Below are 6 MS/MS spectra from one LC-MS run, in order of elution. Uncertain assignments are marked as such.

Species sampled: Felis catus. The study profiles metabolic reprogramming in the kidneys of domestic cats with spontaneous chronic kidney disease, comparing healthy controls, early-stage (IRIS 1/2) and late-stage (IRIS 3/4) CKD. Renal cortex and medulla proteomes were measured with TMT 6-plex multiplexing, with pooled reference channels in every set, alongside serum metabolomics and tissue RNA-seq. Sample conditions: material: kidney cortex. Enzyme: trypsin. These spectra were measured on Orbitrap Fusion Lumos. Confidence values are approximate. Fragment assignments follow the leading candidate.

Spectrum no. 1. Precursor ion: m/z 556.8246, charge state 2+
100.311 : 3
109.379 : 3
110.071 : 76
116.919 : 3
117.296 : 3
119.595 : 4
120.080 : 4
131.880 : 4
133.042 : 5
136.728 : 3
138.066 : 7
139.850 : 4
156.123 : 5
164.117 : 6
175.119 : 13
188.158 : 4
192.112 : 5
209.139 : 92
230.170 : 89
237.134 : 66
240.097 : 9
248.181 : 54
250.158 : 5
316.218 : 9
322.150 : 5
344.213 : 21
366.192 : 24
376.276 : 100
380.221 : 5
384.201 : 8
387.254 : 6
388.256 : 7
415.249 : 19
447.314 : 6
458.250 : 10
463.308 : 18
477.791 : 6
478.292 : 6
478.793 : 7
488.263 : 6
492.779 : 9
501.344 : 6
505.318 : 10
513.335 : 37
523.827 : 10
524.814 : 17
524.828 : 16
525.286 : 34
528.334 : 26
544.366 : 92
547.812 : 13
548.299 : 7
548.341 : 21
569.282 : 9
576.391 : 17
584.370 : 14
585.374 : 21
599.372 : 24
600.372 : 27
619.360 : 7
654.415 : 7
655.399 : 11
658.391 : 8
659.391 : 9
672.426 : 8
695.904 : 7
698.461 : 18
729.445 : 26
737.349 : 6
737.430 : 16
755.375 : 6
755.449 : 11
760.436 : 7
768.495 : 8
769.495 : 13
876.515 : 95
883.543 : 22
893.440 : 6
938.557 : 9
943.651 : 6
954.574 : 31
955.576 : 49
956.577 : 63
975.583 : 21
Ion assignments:
y1+: 376.276
y2+: 447.314
y3+: 544.366
y4+: 672.426
y5+: 729.445
y6+: 876.515
y7+: 975.583
b2+: 237.134
b3+: 384.201
b5+: 569.282
y4-H2O+: 654.415
y4-NH3+: 655.399
b3-H2O+: 366.192
a2+: 209.139
immonium H: 110.071
immonium F: 120.080
cleaved tag: 230.170
Candidate: HVFGQPAK(tmt)
Assignment confidence: almost certain, 99%
Calculated mass: 1111.6341 Da
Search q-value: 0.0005
Residues whose order the peaks leave open: none

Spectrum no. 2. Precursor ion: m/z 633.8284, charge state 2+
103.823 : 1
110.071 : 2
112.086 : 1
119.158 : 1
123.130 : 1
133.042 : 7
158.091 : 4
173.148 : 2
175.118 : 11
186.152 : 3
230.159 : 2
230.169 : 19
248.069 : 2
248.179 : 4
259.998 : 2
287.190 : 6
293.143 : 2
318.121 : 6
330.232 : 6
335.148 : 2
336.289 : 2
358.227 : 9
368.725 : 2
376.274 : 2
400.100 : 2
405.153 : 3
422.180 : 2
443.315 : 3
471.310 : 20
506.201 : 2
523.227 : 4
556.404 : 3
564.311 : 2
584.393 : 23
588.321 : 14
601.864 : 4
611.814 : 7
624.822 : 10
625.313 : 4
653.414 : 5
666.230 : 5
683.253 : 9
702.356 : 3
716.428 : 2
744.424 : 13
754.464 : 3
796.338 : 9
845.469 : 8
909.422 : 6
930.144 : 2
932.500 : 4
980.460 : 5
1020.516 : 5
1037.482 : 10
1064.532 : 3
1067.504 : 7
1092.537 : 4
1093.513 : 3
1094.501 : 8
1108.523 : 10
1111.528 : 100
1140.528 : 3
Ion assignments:
y1+: 175.118
y2+: 335.148
y3+: 422.180
y4+: 523.227
y5+: 683.253
y6+: 796.338
y7+: 909.422
y8+: 980.460
b1+: 287.190
b2+: 358.227
b3+: 471.310
b4+: 584.393
b5+: 744.424
b6+: 845.469
b7+: 932.500
b8+: 1092.537
y1-NH3+: 158.091
y2-NH3+: 318.121
y3-NH3+: 405.153
y4-NH3+: 506.201
y5-NH3+: 666.230
a2+: 330.232
a3+: 443.315
a5+: 716.428
a8+: 1064.532
p-H2O++: 624.822
p-NH3++: 625.313
SC(cam) internal: 248.069
immonium R-NH3: 112.086
immonium C(cam): 133.042
cleaved tag: 230.169
Candidate: (tmt)-GALIC(cam)TSC(cam)R
Assignment confidence: almost certain, 99%
Calculated mass: 1265.6423 Da
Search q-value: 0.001
Residues whose order the peaks leave open: none

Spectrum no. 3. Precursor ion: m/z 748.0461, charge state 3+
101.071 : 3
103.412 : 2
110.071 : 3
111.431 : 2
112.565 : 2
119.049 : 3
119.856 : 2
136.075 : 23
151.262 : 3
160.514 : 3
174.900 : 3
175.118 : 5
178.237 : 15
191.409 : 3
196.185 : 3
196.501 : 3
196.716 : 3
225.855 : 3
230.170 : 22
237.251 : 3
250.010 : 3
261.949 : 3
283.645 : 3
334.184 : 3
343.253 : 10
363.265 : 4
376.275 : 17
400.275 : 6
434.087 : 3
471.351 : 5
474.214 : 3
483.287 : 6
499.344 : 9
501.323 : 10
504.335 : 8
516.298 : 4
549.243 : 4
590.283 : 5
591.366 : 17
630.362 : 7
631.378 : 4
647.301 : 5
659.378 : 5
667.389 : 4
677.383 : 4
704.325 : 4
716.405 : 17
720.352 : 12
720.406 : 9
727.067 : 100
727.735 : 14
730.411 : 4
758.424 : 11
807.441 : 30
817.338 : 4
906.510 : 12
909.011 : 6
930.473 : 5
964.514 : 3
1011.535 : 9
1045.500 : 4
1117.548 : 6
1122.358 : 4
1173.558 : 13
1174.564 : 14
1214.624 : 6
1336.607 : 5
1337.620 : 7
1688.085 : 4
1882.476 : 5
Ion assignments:
y1+: 376.275
y2+: 504.335
y3+: 591.366
y4+: 720.406
y5+: 807.441
y6+: 906.510
b3+: 501.323
b4+: 630.362
b5+: 758.424
b7+: 930.473
b8+: 1045.500
b10+: 1173.558
immonium Q: 101.071
immonium Y: 136.075
cleaved tag: 230.170
b10+ isotope: 1174.564
Candidate: (tmt)-TGIEQGN(deam)DAGYVSESQK(tmt)
Assignment confidence: almost certain, 98%
Calculated mass: 2241.1167 Da
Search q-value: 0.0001
Residues whose order the peaks leave open: T1-I3, G6-N7, A9-G10

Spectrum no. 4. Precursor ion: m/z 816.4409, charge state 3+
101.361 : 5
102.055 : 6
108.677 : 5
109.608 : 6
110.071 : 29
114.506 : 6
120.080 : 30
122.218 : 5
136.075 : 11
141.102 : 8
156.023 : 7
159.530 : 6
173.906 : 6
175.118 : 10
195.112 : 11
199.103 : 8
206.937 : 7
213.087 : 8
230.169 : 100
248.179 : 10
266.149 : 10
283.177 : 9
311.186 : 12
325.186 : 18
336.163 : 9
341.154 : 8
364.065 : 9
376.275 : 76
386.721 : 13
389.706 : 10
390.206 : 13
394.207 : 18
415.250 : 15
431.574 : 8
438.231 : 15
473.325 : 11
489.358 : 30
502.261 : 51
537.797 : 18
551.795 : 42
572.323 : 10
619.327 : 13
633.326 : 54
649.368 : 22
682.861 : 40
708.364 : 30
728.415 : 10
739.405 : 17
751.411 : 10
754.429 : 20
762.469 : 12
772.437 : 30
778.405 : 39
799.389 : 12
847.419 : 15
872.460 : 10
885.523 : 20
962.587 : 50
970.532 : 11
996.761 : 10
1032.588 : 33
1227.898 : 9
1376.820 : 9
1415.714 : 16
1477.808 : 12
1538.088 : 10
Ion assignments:
y1+: 376.275
y4+: 649.368
y4++: 325.186
y11+: 1415.714
y11++: 708.364
b4+: 572.323
b6+: 772.437
b7+: 885.523
b8+: 1032.588
y7-NH3++: 502.261
b6-H2O+: 754.429
immonium E: 102.055
immonium F: 120.080
cleaved tag: 230.169
Candidate: (tmt)-SAPSVTLFPPSNEELSAN(deam)K(tmt)
Assignment confidence: more likely than not, 75%
Lower-ranked matches: none of these [less likely, 25%]

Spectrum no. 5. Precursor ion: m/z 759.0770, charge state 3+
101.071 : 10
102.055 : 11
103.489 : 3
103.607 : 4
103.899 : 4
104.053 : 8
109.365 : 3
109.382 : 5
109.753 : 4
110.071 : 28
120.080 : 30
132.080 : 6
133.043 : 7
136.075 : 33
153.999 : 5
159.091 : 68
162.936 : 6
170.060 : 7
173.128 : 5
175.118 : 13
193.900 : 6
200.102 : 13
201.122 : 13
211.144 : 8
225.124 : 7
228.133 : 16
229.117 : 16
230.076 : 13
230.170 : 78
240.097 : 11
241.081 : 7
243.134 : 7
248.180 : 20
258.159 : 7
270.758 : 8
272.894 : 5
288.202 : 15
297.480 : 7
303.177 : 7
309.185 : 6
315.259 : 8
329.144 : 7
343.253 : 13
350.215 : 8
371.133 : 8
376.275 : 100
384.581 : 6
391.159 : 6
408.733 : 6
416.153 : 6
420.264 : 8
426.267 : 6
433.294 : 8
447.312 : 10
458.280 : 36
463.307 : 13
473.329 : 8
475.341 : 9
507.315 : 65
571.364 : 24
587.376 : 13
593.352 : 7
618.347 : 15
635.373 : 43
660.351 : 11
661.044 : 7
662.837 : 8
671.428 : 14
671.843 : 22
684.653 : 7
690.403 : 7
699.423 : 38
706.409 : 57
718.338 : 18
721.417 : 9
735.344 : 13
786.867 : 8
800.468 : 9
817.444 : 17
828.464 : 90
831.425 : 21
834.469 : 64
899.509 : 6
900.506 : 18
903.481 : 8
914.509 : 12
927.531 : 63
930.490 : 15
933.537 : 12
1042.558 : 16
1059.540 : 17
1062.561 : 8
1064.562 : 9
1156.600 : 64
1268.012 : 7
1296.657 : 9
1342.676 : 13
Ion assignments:
y1+: 376.275
y2+: 507.315
y3+: 635.373
y4+: 706.409
y5+: 834.469
y6+: 933.537
b6+: 927.531
b7+: 1042.558
b8+: 1156.600
b9+: 1342.676
y3-NH3+: 618.347
y5-NH3+: 817.444
N(deam)NW internal: 416.153
immonium Q: 101.071
immonium E: 102.055
immonium M: 104.053
immonium W: 159.091
cleaved tag: 230.170
Candidate: (tmt)-VDLQEIN(deam)NWVQAQMK(tmt)
Assignment confidence: highly likely, 95%
Calculated mass: 2274.2084 Da
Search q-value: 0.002
Residues whose order the peaks leave open: V1-I6

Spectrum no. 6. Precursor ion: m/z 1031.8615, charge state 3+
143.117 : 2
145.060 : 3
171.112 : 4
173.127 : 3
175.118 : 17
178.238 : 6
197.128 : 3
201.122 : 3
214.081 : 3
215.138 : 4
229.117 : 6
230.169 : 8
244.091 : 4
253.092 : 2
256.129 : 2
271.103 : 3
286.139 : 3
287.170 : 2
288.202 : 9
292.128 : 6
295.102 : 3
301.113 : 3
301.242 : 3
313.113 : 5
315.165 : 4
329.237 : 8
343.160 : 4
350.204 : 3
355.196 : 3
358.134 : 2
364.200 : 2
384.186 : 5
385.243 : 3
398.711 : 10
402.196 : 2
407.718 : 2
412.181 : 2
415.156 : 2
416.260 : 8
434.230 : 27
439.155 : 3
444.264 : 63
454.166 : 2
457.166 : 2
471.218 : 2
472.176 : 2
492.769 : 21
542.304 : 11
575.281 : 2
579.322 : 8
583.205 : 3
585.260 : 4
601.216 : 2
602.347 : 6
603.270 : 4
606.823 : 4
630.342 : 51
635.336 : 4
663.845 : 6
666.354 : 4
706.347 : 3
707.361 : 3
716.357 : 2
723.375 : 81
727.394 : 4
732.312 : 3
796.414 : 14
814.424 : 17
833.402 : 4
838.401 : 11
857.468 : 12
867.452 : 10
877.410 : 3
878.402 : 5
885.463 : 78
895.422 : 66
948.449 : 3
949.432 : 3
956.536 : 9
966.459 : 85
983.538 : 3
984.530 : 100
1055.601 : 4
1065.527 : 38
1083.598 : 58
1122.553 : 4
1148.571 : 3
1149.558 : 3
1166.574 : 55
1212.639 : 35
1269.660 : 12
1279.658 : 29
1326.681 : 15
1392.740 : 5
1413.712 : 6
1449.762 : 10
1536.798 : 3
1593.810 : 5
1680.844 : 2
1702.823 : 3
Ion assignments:
y1+: 175.118
b1+: 329.237
a1+: 301.242
cleaved tag: 230.169
Candidate: (tmt)-VSSPAPPSPPERASAGILSMTC(cam)WPRGR
Assignment confidence: less likely, 20%
Lower-ranked matches: (tmt)-MLC(cam)WGNASFGQLGLGGIDEEIVLEPR with an M+3 precursor [less likely, 15%]; none of these [more likely than not, 65%]
More than one peptide fits the precursor and some of the fragments.